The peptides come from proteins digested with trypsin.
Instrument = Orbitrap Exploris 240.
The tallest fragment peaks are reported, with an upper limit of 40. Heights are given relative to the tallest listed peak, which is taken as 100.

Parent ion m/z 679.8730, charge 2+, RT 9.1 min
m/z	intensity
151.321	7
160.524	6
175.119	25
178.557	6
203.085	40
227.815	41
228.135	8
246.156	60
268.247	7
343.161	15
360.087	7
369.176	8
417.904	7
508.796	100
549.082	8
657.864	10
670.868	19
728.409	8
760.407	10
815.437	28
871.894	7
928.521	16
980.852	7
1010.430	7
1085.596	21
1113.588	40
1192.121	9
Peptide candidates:
- LNDALSLRTEAR [90%]
Elemental formula: C56H99N19O20; Bonds covered: 4 of 11; Measured neutral mass: 1357.731 Da
Annotation: 175.119 y1+ | 228.135 b2+ | 246.156 y2+ | 343.161 b3+ | 508.796 y9++ | 670.868 parent-H2O++ | 728.409 y6-NH3+ | 815.437 y7-NH3+ | 928.521 y8-NH3+ | 1085.596 a10+ | 1113.588 b10+